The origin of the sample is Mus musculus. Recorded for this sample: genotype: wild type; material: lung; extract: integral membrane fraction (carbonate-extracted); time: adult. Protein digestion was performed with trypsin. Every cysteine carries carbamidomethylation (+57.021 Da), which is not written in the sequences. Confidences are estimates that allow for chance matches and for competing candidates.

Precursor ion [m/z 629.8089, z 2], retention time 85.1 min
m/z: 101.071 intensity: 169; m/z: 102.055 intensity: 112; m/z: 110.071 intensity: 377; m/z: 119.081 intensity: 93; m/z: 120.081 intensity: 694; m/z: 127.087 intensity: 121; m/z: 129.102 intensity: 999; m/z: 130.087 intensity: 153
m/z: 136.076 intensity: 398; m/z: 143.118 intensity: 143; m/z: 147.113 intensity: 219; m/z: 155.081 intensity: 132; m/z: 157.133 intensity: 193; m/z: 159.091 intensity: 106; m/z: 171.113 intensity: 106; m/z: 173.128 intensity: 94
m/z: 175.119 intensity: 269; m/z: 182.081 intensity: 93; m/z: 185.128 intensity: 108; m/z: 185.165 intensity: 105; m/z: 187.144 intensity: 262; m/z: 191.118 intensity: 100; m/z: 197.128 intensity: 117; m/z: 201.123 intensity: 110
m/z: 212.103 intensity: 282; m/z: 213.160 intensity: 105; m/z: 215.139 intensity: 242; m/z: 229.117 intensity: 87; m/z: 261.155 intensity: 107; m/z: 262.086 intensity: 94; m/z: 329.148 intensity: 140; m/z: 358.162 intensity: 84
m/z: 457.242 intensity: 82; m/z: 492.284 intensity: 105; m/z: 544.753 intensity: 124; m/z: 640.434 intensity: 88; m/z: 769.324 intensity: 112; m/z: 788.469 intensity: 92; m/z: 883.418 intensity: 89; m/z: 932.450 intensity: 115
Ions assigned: y1 = 182.08; y2 = 329.15; y3 = 457.24; y8^2 = 544.75; b2 = 171.11; a2 = 143.12; Q immonium = 101.07; E immonium = 102.06; F immonium = 120.08; Y immonium = 136.08
Top hit: LGPNEQYKFY (65%)
Observed mass: 1257.603 Da